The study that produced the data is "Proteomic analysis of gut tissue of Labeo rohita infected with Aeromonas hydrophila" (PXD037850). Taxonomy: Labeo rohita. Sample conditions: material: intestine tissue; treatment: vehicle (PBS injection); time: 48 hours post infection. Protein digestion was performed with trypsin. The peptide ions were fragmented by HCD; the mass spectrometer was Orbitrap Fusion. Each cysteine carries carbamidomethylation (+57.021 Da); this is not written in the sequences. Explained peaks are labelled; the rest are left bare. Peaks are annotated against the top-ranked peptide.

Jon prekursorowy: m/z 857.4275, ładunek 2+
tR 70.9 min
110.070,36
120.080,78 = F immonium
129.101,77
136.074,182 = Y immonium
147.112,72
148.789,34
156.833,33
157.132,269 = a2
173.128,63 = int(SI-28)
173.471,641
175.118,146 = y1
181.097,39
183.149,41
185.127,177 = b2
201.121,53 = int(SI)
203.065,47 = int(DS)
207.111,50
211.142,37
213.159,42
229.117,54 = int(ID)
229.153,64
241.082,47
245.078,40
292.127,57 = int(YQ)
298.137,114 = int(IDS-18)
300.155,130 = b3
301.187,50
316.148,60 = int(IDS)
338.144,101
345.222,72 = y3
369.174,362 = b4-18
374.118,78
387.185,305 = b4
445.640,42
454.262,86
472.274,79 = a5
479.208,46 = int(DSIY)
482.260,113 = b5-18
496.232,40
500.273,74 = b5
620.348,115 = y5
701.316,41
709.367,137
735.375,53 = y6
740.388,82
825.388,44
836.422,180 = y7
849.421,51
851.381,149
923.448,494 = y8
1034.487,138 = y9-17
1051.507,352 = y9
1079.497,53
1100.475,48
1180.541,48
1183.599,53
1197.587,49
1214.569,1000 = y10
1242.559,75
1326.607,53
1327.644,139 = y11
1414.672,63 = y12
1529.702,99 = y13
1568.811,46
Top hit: AIDSIYQSTDFQGIR
Est. probability: 99%
Modified residues: none | Theoretical neutral mass: 1712.8370 Da | Precursor mass error: +2.0 ppm | Bonds covered: 11 of 14 | Taxon: Labeo rohita | Observed mass: 1712.840 Da | Residues the ladder does not order: A1-I2, F11-Q12, G13-I14